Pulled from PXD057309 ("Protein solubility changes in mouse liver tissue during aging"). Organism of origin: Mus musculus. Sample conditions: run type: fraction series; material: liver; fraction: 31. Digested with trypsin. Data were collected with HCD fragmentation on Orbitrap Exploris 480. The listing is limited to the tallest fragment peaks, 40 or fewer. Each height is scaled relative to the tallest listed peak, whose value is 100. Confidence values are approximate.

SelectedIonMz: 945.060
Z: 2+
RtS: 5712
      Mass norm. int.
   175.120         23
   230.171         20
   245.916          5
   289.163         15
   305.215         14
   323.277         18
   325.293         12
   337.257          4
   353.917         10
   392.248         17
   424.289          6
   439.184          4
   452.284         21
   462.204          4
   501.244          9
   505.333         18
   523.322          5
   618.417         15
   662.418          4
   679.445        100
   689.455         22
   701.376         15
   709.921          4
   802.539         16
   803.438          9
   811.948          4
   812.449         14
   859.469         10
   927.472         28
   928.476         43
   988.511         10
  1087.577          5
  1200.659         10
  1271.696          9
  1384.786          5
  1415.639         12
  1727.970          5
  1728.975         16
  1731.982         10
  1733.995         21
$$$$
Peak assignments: {"175.120": "y1", "289.163": "y2", "305.215": "intact tag", "392.248": "b1", "501.244": "y4-H2O", "505.333": "b2", "618.417": "b3", "689.455": "b4", "802.539": "b5", "859.469": "y7", "988.511": "y8", "1087.577": "y9", "1200.659": "y10", "1271.696": "y11", "1384.786": "y12"}
Call: (tmtpro)-SLLAIVENLLTENR (very strong, 99%)
PTMs: a TMTpro tag on the N-terminus; Monoisotopic mass: 1888.0954 Da; Intensity explained: 33%; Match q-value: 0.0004; Observed mass: 1888.105 Da